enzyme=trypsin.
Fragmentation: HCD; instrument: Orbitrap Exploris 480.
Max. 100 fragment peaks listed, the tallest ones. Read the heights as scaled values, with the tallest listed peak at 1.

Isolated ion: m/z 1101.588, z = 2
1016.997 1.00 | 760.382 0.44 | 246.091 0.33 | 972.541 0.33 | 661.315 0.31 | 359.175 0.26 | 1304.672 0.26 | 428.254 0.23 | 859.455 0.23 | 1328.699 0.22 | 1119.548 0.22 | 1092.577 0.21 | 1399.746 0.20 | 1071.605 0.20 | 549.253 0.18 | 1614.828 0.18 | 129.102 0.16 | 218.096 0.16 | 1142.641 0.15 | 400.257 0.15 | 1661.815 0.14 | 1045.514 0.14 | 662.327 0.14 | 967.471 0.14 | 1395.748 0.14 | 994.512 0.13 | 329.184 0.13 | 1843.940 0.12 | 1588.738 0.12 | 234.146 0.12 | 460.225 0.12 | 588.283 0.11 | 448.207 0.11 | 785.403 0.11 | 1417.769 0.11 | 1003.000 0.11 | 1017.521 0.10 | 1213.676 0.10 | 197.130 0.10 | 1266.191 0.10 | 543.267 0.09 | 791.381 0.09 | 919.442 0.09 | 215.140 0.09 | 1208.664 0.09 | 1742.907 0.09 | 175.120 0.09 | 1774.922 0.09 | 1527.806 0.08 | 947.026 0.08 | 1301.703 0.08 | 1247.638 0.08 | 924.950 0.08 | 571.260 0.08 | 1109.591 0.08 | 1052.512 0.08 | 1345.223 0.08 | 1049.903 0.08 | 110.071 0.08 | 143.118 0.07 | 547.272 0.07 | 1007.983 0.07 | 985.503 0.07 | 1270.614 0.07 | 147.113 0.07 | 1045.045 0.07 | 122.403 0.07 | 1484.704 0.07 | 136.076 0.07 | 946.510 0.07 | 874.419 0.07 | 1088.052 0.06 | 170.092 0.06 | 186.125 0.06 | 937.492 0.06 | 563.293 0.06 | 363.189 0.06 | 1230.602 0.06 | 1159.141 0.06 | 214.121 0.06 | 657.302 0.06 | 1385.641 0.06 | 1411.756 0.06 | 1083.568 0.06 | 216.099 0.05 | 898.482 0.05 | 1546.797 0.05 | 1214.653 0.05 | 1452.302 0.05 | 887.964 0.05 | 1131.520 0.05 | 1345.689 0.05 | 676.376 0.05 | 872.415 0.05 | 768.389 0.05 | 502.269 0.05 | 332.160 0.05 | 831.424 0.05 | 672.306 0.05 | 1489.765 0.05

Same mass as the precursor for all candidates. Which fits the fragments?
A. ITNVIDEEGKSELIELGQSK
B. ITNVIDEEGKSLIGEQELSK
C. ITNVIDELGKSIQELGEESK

Answer: C

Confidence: confident, 99%
Marked peaks: y1-H2O (129.102); y1 (147.113); b2-H2O (197.130); b2 (215.140); y2 (234.146); b3 (329.184); y3 (363.189); a4 (400.257); b4 (428.254); y5 (549.253); y6 (662.327); b7-NH3 (768.389); b7 (785.403); y7 (791.381); y15++ (831.424); y16++ (887.964); b8 (898.482); y8 (919.442); y17++ (937.492); y18-H2O++ (985.503); y18++ (994.512); y19++ (1045.045); precursor-H2O++ (1092.577); y10 (1119.548); y11-NH3 (1230.602); y11 (1247.638); y12 (1304.672); y13-H2O (1399.746); b13 (1411.756); y13 (1417.769); y14 (1546.797); y15 (1661.815); y16 (1774.922)
Likely also present: NMITGASQADAAVLVVNVDDAK [z=2] - b2 (246.091); b3 (359.175); y4 (448.207); b4 (460.225); y5 (547.272); b6 (588.283); y6 (661.315); y7 (760.382); y8 (859.455); y9 (972.541); y10 (1071.605); b12 (1131.520); y11 (1142.641); y12 (1213.676); y15 (1527.806); y16 (1614.828); y18 (1742.907); y19 (1843.940)